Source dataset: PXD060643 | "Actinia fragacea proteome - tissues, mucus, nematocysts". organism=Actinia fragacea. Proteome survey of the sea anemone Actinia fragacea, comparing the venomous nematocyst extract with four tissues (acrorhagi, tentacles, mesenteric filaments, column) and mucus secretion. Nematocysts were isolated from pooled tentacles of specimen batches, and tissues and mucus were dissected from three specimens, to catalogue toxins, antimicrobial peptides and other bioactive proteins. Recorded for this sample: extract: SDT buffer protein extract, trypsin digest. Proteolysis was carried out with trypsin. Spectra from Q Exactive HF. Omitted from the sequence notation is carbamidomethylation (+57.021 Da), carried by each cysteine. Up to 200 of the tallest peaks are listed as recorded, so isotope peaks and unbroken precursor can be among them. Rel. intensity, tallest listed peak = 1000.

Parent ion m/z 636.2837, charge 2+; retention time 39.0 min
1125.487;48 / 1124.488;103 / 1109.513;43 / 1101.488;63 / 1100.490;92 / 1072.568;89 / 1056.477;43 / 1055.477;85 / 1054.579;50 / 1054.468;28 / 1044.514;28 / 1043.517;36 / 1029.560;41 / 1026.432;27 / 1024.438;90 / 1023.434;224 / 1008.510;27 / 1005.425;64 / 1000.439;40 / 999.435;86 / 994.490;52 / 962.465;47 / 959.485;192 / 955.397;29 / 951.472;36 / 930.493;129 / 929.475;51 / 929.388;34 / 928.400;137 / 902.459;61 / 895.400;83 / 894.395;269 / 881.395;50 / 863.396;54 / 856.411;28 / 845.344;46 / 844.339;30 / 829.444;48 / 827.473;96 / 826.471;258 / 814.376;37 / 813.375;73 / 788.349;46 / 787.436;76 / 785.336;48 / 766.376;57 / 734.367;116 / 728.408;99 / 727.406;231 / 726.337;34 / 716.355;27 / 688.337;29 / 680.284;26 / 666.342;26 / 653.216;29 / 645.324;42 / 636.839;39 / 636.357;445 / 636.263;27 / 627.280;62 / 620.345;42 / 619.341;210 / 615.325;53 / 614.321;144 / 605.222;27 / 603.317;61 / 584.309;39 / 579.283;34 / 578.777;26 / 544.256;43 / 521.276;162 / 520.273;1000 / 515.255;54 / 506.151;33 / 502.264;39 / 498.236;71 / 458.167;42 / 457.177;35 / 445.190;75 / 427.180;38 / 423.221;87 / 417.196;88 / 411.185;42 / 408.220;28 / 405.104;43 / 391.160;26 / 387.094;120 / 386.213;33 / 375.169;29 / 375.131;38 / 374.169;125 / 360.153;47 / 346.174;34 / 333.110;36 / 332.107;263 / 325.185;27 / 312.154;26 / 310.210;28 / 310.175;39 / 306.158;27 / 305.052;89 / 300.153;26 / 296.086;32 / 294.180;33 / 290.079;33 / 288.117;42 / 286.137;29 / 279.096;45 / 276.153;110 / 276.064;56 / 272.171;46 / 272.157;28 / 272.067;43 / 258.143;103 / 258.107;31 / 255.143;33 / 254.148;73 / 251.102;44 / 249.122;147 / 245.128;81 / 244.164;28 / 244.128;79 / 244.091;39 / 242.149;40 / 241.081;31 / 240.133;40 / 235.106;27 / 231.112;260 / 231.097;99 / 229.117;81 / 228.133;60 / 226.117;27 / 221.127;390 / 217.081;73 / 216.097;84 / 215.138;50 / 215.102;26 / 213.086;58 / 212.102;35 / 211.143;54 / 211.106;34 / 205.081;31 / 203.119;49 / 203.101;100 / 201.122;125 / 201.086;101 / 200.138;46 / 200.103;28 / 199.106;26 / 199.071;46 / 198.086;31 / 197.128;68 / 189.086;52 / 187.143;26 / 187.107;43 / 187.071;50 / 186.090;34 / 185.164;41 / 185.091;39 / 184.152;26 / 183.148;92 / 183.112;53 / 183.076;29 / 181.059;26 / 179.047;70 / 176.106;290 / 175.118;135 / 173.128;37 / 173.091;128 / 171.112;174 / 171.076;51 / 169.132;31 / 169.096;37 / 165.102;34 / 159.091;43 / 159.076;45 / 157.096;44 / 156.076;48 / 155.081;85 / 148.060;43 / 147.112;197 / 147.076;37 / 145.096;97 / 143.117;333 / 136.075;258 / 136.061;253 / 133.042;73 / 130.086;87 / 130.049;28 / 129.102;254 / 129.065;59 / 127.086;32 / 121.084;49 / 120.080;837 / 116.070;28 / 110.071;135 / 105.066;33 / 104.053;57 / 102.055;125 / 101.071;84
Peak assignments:
| m/z | ion |
|---|---|
| 147.112 | y1 +K |
| 276.153 | y2 +E |
| 423.221 | y3 +F |
| 520.273 | y4 +P |
| 619.341 | y5 +V |
| 310.175 | y5^2 |
| 734.367 | y6 +D |
| 894.395 | y7 +C |
| 1023.434 | y8 +E |
| 1124.488 | y9 +T |
| 249.122 | b2 +FT |
| 653.216 | b5 +ECD |
| 129.102 | y1-18 |
| 130.086 | y1-17 |
| 258.143 | y2-18 |
| 502.264 | y4-18 |
| 716.355 | y6-18 |
| 1005.425 | y8-18 |
| 231.112 | b2-18 |
| 360.153 | b3-18 |
| 221.127 | a2 |
| 627.280 | parent-18^2 |
| 312.154 | internal DVP |
| 374.169 | internal PFE |
| 375.131 | internal CDV |
| 387.094 | internal ECD-18 |
| 405.104 | internal ECD |
| 506.151 | internal TECD |
| 102.055 | imm. E |
| 120.080 | imm. F |
| 133.042 | imm. C(cam) |
| 121.084 | imm. F M+1 |
| 375.169 | internal PFE M+1 |
| 521.276 | y4 M+1 |
| 620.345 | y5 M+1 |
| 895.400 | y7 M+1 |
| 1024.438 | y8 M+1 |
| 1125.487 | y9 M+1 |
Call: FTECDVPFEK
Match confidence: secure
Formula: C57H82N12O19S
Error: -0.9 ppm
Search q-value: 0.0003
Protein match: Ribose-phosphate pyrophosphokinase 4-like (LOC116308110, A0A6P8J9A0)
Observed mass: 1270.553 Da
Order taken from the database: none
Probable second peptide in the scan: AELGDALNQVSR (2+), giving y1 175.118, b2 201.086, y5 603.317, y7 787.436, y8 902.459, y9 959.485, y10 1072.568